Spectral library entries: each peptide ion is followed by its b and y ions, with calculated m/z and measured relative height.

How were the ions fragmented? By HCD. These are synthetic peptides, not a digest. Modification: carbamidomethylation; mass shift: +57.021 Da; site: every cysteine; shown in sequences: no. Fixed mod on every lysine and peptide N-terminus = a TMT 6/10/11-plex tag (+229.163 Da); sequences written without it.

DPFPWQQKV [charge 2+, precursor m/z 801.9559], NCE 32
(345.197 1000) = b(1)
(442.250 80) = b(2)
(475.344 120) = y(2)
(507.800 170) = y(6)++
(581.335 30) = y(7)++
(589.318 320) = b(3)
(603.403 150) = y(3)
(629.861 110) = y(8)++
(686.371 20) = b(4)
(731.461 130) = y(4)
(743.416 180) = b(8)++
(872.450 40) = b(5)
(917.541 50) = y(5)
(1000.509 60) = b(6)
(1014.593 390) = y(6)
(1128.568 30) = b(7)
(1161.662 30) = y(7)
(1258.715 390) = y(8)

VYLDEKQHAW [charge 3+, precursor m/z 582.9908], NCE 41
(205.097 170) = y(1)
(276.134 70) = y(2)
(329.239 370) = b(1)
(413.193 40) = y(3)
(492.302 510) = b(2)
(603.860 1000) = b(6)++
(605.386 230) = b(3)
(667.890 830) = b(7)++
(720.413 660) = b(4)
(736.419 30) = b(8)++
(849.456 190) = b(5)
(1142.579 10) = y(7)

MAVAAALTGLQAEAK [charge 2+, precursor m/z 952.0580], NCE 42
(361.211 730) = b(1)
(376.276 350) = y(1)
(432.248 1000) = b(2)
(447.313 360) = y(2)
(531.316 560) = b(3)
(576.355 110) = y(3)
(602.353 490) = b(4)
(647.393 130) = y(4)
(673.390 390) = b(5)
(744.428 320) = b(6)
(775.451 60) = y(5)
(857.512 80) = b(7)
(888.535 20) = y(6)
(945.557 60) = y(7)
(958.559 30) = b(8)
(1015.581 20) = b(9)
(1046.604 50) = y(8)
(1128.665 20) = b(10)
(1159.688 20) = y(9)
(1230.725 10) = y(10)
(1301.763 10) = y(11)
(1372.800 10) = y(12)

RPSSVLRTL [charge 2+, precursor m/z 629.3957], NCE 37
(132.102 20) = y(1)
(233.150 90) = y(2)
(378.732 30) = b(5)++
(386.271 630) = b(1)
(389.251 40) = y(3)
(435.274 60) = b(6)++
(502.335 20) = y(4)
(513.325 490) = b(7)++
(563.848 200) = b(8)++
(601.403 30) = y(5)
(688.435 20) = y(6)
(756.457 60) = b(5)
(775.467 20) = y(7)
(869.541 70) = b(6)
(872.520 1000) = y(8)

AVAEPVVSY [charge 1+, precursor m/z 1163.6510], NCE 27
(301.207 80) = b(1)
(368.182 10) = y(3)
(400.276 170) = b(2)
(471.313 190) = b(3)
(564.303 90) = y(5)
(600.355 1000) = b(4)
(693.345 10) = y(6)
(697.408 100) = b(5)
(796.477 360) = b(6)
(895.545 450) = b(7)
(982.577 170) = b(8)

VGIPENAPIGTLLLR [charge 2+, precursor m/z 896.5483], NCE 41
(175.119 220) = y(1)
(288.203 30) = y(2)
(329.239 260) = b(1)
(386.260 1000) = b(2)
(401.287 30) = y(3)
(499.344 420) = b(3)
(514.371 30) = y(4)
(596.397 10) = b(4)
(615.419 20) = y(5)
(672.440 50) = y(6)
(725.440 60) = b(5)
(785.524 10) = y(7)
(839.482 100) = b(6)
(882.577 160) = y(8)
(910.520 170) = b(7)
(953.614 70) = y(9)
(1007.572 10) = b(8)
(1067.657 120) = y(10)
(1120.656 10) = b(9)
(1177.678 10) = b(10)
(1196.700 30) = y(11)
(1278.725 10) = b(11)
(1293.753 410) = y(12)
(1406.837 20) = y(13)
(1463.858 100) = y(14)
(1617.978 10) = b(14)

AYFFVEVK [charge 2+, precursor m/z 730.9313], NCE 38
(301.207 1000) = b(1)
(376.276 730) = y(1)
(464.271 580) = b(2)
(475.344 460) = y(2)
(604.387 670) = y(3)
(611.339 690) = b(3)
(703.455 340) = y(4)
(758.407 520) = b(4)
(850.524 360) = y(5)
(857.476 440) = b(5)
(986.518 560) = b(6)
(997.592 340) = y(6)
(1160.655 190) = y(7)

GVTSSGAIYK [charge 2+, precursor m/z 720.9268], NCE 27
(287.192 260) = b(1)
(376.276 1000) = y(1)
(386.260 850) = b(2)
(487.308 550) = b(3)
(539.339 830) = y(2)
(574.340 400) = b(4)
(652.423 360) = y(3)
(661.372 480) = b(5)
(718.393 230) = b(6)
(780.482 420) = y(5)
(789.430 500) = b(7)
(867.514 260) = y(6)
(902.514 600) = b(8)
(954.546 330) = y(7)
(1055.593 630) = y(8)
(1065.578 260) = b(9)

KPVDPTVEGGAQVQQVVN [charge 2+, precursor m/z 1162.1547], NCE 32
(232.129 20) = y(2)
(459.256 40) = y(4)
(587.315 40) = y(5)
(587.428 520) = b(1)
(691.408 50) = b(9)++
(719.919 120) = b(10)++
(755.438 280) = b(11)++
(783.549 100) = b(3)
(819.467 820) = b(12)++
(869.001 490) = b(13)++
(898.576 1000) = b(4)
(933.030 390) = b(14)++
(997.060 510) = b(15)++
(1046.594 320) = b(16)++
(1096.128 120) = b(17)++
(1195.745 90) = b(7)
(1324.788 70) = b(8)
(1381.809 20) = b(9)
(1425.733 20) = y(14)
(1438.831 20) = b(10)
(1509.868 40) = b(11)
(1637.926 30) = b(12)
(1736.995 20) = b(13)

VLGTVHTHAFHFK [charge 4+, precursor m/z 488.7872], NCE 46
(329.239 360) = b(1)
(330.705 60) = y(3)++
(376.276 1000) = y(1)
(418.763 50) = b(6)++
(442.323 170) = b(2)
(469.287 80) = b(7)++
(499.344 290) = b(3)
(508.287 40) = y(6)++
(523.344 500) = y(2)
(600.392 330) = b(4)
(660.403 130) = y(3)
(699.460 160) = b(5)
(807.471 60) = y(4)
(836.519 40) = b(6)
(878.509 30) = y(5)
(937.567 40) = b(7)

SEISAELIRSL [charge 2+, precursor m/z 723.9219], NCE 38
(219.134 158) = y(2)
(317.202 316) = b(1)
(375.235 158) = y(3)
(446.245 631) = b(2)
(488.319 158) = y(4)
(559.329 316) = b(3)
(601.403 316) = y(5)
(614.859 421) = b(9)++
(646.361 316) = b(4)
(658.375 158) = b(10)++
(717.398 421) = b(5)
(730.446 53) = y(6)
(801.483 105) = y(7)
(846.441 1000) = b(6)
(888.515 263) = y(8)
(959.525 526) = b(7)
(1001.599 211) = y(9)
(1072.609 105) = b(8)
(1130.642 158) = y(10)

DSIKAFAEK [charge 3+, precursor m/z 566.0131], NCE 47
(345.197 880) = b(1)
(376.276 720) = y(1)
(432.229 1000) = b(2)
(451.789 230) = b(4)++
(487.308 320) = b(5)++
(505.318 350) = y(2)
(545.313 500) = b(3)
(560.842 220) = b(6)++
(576.355 540) = y(3)
(596.361 70) = b(7)++
(660.882 50) = b(8)++
(676.421 120) = y(8)++
(723.424 340) = y(4)
(794.461 450) = y(5)
(902.571 50) = b(4)
(973.608 60) = b(5)